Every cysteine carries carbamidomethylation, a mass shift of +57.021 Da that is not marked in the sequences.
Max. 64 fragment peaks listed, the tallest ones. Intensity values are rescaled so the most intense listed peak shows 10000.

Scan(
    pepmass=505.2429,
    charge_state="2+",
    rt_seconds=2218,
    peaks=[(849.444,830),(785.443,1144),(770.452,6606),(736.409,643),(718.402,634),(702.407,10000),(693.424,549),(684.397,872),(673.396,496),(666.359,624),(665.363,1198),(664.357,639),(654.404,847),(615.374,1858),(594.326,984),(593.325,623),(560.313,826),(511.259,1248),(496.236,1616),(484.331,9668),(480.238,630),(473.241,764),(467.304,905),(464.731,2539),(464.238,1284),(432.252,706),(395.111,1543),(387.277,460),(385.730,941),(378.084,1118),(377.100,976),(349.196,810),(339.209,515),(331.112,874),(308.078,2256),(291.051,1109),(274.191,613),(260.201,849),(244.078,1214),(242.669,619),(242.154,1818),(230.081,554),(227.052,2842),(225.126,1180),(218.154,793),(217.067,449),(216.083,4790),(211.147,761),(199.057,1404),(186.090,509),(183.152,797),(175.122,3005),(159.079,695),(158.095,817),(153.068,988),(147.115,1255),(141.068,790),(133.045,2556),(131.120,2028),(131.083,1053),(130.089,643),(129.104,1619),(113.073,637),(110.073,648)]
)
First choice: CM(ox)SMPLVR - confident, 99%
Modifications: oxidation on M2 | Matched intensity: 46% | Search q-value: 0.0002 | Organism: Carnobacterium divergens | Precursor neutral mass: 1008.471 Da | Residues whose order the peaks leave open: none
Fragment annotation: 175.122 [y1 +R], 274.191 [y2 +V], 387.277 [y3 +L], 484.331 [y4 +P], 242.669 [y4^2], 615.374 [y5 +M], 702.407 [y6 +S], 849.444 [y7 +M(ox)], 308.078 [b2 +CM(ox)], 395.111 [b3 +S], 158.095 [y1-17], 467.304 [y4-17], 684.397 [y6-18], 785.443 [y7-64], 244.078 [b2-64], 331.112 [b3-64], 377.100 [b3-18], 133.045 [a1], 473.241 [p-64^2], 496.236 [p-18^2], 183.152 [int. PL-28], 211.147 [int. PL]
Looks chimeric with: GTNAALMMAK/2 at m/z 504.26, with 147.115 [y1], 159.079 [b2], 218.154 [y2], 349.196 [y3], 480.238 [y4], 593.325 [y5], 664.357 [y6]

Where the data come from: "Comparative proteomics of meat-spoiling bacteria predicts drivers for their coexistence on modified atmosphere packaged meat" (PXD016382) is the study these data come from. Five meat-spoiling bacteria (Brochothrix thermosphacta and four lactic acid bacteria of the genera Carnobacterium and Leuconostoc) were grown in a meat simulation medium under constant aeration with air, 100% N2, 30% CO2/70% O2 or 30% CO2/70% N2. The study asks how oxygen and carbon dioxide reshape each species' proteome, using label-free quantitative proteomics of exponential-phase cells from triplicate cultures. Conditions of this sample: material: bacterial cells; medium: meat simulation medium; time: exponential growth phase. The digest was prepared with trypsin. Fragmentation was carried out by HCD, with Q Exactive HF-X as the instrument.